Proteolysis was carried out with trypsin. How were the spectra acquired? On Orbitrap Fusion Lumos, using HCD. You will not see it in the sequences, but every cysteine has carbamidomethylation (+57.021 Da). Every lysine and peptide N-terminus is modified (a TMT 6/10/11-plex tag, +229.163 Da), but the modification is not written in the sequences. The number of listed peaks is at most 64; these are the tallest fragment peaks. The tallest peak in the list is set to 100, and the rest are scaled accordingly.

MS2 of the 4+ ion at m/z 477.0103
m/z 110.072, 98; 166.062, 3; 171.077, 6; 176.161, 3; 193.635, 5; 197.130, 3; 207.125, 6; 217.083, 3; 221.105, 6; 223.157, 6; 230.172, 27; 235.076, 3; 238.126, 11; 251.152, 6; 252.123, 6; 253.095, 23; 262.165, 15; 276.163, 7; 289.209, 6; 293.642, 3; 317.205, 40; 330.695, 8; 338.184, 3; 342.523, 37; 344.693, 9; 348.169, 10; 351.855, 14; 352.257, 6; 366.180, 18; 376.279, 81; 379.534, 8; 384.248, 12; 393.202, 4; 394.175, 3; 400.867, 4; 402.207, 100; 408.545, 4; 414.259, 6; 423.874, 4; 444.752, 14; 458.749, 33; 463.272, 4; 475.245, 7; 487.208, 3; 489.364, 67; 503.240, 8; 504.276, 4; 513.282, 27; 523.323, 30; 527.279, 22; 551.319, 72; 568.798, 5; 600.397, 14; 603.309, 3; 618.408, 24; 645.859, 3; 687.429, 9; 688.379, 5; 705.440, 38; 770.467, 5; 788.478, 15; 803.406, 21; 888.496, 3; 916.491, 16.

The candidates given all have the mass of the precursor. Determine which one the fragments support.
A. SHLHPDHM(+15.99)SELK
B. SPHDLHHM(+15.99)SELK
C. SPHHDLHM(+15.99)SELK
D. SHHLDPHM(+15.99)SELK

Candidate C. b and y ion matches: 10 for A, 13 for B, 17 for C and 10 for D.

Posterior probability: 0.99
Fragment assignments: immonium H at 110.072; int(SE) at 217.083; int(LH-CO) at 223.157; intact tag at 230.172; int(M(+15.99)S) at 235.076; int(LH) at 251.152; int(HD) at 253.095; b3^2 at 276.163; a1 at 289.209; b1 at 317.205; b4^2 at 344.693; b7^3 at 351.855; int(HDL) at 366.180; y1 at 376.279; b5-H2O^2 at 393.202; b8^3 at 400.867; b5^2 at 402.207; b2 at 414.259; b6^2 at 458.749; int(PHHD) at 487.208; y2 at 489.364; int(HHDL) at 503.240; a3 at 523.323; b7^2 at 527.279; b3 at 551.319; y3-H2O at 600.397; y3 at 618.408; y4-H2O at 687.429; b4 at 688.379; y4 at 705.440; y5-CH4SO at 788.478; b5 at 803.406; a6 at 888.496; b6 at 916.491